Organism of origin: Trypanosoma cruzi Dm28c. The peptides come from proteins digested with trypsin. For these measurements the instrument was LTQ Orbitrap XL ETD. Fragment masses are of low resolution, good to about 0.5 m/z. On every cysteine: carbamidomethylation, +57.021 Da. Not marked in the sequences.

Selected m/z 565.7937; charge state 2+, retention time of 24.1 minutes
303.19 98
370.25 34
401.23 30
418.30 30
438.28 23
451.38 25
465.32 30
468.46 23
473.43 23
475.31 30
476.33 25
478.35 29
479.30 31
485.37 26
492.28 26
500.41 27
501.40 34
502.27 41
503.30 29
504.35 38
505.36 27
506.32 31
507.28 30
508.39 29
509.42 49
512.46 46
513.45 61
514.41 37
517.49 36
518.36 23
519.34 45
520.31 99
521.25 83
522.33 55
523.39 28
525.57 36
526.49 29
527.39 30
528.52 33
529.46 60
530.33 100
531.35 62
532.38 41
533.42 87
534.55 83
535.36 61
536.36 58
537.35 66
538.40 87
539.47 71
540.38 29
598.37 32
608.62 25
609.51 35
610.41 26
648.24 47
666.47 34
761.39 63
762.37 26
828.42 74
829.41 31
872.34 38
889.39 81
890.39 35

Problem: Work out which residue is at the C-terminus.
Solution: It is arginine (R).

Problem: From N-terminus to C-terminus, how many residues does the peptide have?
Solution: It has 9 residues.

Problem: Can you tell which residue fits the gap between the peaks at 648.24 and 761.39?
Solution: Difference 113.15, in line with leucine or isoleucine (L/I) (residue mass 113.08).

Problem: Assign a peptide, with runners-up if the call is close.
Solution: LKQLDDDQR [99%]

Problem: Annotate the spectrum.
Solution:
| m/z | ion |
|---|---|
| 303.19 | y2 |
| 889.39 | y7 |
| 828.42 | b7 |
| 761.39 | y6 |
| 509.42 | y8²⁺ |
| 648.24 | y5 |
| 890.39 | y7+i |
| 370.25 | b3 |
| 598.37 | b5 |
| 829.41 | b7+i |
| 418.30 | y3 |
| 500.41 | y8-H2O²⁺ |
| 762.37 | y6+i |

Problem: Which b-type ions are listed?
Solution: b3, b5 and b7.

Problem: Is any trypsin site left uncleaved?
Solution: 1, on the C-terminal side of K2.

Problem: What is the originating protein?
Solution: Uncharacterized protein (TCDM_02558, V5BLI8), residues 187 to 195.

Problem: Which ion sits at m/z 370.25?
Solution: The ion b3 gives the peak at m/z 370.25; it corresponds to the first 3 residues (LKQ), charge 1+.